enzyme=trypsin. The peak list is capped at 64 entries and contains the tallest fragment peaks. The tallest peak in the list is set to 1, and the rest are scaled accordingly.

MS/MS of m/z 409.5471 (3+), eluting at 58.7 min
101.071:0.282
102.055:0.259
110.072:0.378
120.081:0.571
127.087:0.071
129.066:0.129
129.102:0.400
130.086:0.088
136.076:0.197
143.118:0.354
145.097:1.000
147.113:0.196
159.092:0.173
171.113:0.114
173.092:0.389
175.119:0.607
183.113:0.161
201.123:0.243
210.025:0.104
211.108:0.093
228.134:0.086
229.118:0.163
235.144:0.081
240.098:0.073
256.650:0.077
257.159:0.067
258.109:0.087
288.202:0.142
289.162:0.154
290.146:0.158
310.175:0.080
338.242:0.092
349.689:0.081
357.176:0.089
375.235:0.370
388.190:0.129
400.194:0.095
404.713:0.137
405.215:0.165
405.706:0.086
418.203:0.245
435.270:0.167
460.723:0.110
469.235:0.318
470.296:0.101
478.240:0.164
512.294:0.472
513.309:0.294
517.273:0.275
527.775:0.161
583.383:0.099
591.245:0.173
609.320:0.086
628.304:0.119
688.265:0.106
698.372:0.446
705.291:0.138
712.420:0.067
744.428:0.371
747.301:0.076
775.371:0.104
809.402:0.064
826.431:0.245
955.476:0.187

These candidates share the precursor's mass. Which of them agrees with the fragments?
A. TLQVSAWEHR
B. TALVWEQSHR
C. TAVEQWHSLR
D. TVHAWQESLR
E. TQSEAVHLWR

The peptide is TAVEQWHSLR (C). b and y ions matched: 1 for A, 3 for B, 12 for C, 4 for D and 1 for E.

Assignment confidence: high, 99%
Peak labels: y1 at 175.119, y2 at 288.202, y3 at 375.235, y4 at 512.294, y4²⁺ at 256.650, y5 at 698.372, y5²⁺ at 349.689, y6 at 826.431, y7 at 955.476, y7²⁺ at 478.240, y8²⁺ at 527.775, b2 at 173.092, y6-NH3 at 809.402, y6-H2O²⁺ at 404.713, y7-H2O²⁺ at 469.235, a2 at 145.097, int. AV-CO at 143.118, int. AV at 171.113, int. SL-H2O at 183.113, int. SL at 201.123, int. VE-H2O at 211.108, int. VE at 229.118, int. EQ-H2O at 240.098, int. EQ at 258.109, int. VEQ at 357.176, imm. Q at 101.071, imm. E at 102.055, imm. H at 110.072, imm. W at 159.092